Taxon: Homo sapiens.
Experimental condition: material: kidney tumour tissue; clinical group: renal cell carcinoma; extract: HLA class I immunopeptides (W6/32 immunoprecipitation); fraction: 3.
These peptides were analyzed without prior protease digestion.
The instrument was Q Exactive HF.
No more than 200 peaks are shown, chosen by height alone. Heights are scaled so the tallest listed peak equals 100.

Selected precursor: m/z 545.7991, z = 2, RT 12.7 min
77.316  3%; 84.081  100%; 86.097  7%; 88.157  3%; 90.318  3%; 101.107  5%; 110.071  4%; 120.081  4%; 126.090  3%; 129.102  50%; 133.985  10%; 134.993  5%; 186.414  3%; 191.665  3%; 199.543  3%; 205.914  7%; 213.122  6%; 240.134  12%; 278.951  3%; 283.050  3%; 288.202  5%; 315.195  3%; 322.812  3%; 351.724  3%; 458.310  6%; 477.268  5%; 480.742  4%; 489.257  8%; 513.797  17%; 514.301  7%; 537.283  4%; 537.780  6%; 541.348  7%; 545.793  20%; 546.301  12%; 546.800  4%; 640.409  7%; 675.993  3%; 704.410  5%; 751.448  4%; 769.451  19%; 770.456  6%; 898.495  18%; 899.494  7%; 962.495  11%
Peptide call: KEEVM(ox)AVRL, 90%
PTMs: oxidation on M5 | Molecular formula: C46H83N13O15S | Monoisotopic mass: 1089.5852 Da | Explained intensity: 56% | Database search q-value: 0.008 | Precursor neutral mass: 1089.584 Da
Marked peaks: 84.081 (imm K-NH3), 86.097 (imm L/I), 101.107 (a1+), 240.134 (b2-H2O+), 288.202 (y2+), 458.310 (y4+), 513.797 (precursor-CH4SO++), 514.301 (precursor-CH4SO++ 13C), 537.283 (precursor-NH3++), 537.780 (precursor-NH3++ 13C), 541.348 (y5-CH4SO+), 704.410 (y6+), 769.451 (y7-CH4SO+), 770.456 (y7-CH4SO+ 13C), 898.495 (y8-CH4SO+), 899.494 (y8-CH4SO+ 13C), 962.495 (y8+)